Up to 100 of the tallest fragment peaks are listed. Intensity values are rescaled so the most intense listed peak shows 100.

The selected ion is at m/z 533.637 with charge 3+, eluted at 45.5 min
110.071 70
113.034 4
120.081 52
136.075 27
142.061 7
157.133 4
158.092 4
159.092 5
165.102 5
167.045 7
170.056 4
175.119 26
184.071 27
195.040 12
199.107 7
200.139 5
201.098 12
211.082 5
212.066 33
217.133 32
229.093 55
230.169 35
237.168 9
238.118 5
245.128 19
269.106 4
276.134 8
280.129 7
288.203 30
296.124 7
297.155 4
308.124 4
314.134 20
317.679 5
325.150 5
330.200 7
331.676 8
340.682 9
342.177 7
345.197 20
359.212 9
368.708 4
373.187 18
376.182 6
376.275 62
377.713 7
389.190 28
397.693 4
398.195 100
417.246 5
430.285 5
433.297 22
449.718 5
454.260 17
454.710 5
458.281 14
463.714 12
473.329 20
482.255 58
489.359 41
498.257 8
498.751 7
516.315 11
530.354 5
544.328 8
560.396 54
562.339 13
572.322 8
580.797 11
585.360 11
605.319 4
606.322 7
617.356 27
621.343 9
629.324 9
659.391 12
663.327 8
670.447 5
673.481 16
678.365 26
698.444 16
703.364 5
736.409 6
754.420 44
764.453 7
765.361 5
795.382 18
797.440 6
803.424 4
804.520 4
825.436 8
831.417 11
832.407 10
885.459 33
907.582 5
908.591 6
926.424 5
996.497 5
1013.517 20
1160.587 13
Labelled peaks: y1 = 376.275, y2 = 489.359, y3 = 560.396, y4 = 673.481, y5 = 804.520, b1 = 345.197, b2 = 482.255, b4 2+ = 340.682, b5 = 795.382, b5 2+ = 398.195, b6 = 926.424, b6 2+ = 463.714, b4-H2O 2+ = 331.676, b5-H2O 2+ = 389.190, b6-H2O 2+ = 454.710, a2 = 454.260, int(PTD-H2O) = 296.124, int(PTD) = 314.134, Imm-H = 110.071, cleaved tag = 230.169
Peptide: (tmt)-DHPTDMLALK(tmt)
Certainty: near certain, 99%
PTMs: a TMT 6/10/11-plex tag on the N-terminus and a TMT 6/10/11-plex tag on K10; Molecular formula: C65[13C]8H121N15[15N]2O20S; Theoretical neutral mass: 1597.8904 Da; Explained intensity: 38%; Species: Mus musculus

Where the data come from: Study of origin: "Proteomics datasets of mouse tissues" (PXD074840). Sample from Mus musculus. Tissue-resolved proteome and N-glycoproteome atlas of adult male and female C57BL/6N mice across many tissues. Each tissue was analysed as a TMT 11-plex set of five males and five females plus a pooled reference. Protease used: trypsin. Acquisition: HCD on Orbitrap Exploris 240.